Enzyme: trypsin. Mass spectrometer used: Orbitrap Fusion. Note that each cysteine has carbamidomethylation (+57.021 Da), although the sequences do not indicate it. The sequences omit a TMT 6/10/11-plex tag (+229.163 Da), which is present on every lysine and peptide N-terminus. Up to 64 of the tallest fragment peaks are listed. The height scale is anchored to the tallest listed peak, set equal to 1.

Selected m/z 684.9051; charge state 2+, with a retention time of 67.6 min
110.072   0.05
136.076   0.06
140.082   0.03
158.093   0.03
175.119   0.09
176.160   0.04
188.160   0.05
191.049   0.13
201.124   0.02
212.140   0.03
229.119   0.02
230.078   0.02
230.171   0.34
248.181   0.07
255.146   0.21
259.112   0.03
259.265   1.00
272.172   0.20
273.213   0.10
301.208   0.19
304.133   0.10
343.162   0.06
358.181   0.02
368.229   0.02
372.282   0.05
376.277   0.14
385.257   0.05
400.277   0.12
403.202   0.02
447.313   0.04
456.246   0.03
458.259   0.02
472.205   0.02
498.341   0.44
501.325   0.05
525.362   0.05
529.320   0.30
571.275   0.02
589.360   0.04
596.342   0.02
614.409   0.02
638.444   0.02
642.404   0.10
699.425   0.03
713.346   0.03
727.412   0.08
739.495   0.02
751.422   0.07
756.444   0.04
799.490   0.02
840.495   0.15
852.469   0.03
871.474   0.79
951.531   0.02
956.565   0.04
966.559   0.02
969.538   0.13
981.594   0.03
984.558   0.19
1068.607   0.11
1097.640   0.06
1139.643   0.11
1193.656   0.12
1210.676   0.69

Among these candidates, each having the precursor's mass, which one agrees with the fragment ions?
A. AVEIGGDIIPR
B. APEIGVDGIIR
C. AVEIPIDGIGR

AVEIGGDIIPR (A). Matches (b and y ions) = 17 for A, 3 for B and 9 for C.

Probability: 0.99
Labelled peaks: 158.093 y1-NH3, 175.119 y1, 201.124 int VE-CO, 229.119 int VE, 230.078 int GGD, 230.171 intact tag, 255.146 y2-NH3, 272.172 y2, 273.213 a1, 301.208 b1, 343.162 int IGGD, 368.229 y3-NH3, 372.282 a2, 385.257 y3, 400.277 b2, 498.341 y4, 501.325 a3, 529.320 b3, 596.342 y5-NH3, 614.409 a4, 642.404 b4, 699.425 b5, 727.412 y7, 756.444 b6, 840.495 y8, 871.474 b7, 951.531 y9-H2O, 956.565 a8, 969.538 y9, 984.558 b8, 1068.607 y10, 1097.640 b9